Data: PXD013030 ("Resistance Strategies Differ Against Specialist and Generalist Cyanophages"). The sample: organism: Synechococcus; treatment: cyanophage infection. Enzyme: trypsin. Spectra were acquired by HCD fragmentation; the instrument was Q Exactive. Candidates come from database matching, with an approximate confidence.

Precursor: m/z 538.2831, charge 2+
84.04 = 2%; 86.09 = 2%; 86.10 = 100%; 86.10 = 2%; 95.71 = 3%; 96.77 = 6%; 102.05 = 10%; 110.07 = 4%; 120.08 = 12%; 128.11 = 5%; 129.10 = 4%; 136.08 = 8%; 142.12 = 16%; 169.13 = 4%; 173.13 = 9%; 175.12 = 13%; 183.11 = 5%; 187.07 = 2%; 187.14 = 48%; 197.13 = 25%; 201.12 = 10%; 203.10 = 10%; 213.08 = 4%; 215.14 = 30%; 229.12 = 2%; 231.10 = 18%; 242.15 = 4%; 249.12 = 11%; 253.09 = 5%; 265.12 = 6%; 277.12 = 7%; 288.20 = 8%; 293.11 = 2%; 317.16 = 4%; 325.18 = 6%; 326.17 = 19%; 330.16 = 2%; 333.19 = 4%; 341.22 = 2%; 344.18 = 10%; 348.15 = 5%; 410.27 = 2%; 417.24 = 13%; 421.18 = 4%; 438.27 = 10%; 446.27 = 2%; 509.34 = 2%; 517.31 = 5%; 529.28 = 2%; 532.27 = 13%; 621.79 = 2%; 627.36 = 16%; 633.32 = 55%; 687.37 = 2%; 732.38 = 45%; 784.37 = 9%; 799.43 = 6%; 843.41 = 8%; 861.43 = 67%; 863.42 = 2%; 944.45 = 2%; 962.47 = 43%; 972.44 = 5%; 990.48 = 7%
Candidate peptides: {"ITEVTDELR": "99%"}
Formula: C45H78N12O18
Precursor error: -3.8 ppm
Matched intensity: 74%
Backbone bonds with an ion: 8 of 8
Neutral mass: 1074.552 Da
Order taken from the database: none
What each peak is: 175.12 [y1], 288.20 [y2], 417.24 [y3], 532.27 [y4], 633.32 [y5], 317.16 [y5^2], 732.38 [y6], 861.43 [y7], 962.47 [y8], 215.14 [b2], 344.18 [b3], 843.41 [y7-H2O], 197.13 [b2-H2O], 326.17 [b3-H2O], 187.14 [a2], 529.28 [parent-H2O^2], 173.13 [int(VT-CO)], 183.11 [int(VT-H2O)], 201.12 [int(VT)], 203.10 [int(TE-CO)], 213.08 [int(TE-H2O)], 229.12 [int(EV)], 231.10 [int(TE)], 330.16 [int(TEV)], 84.04 [immonium E-H2O], 86.10 [immonium L/I], 102.05 [immonium E]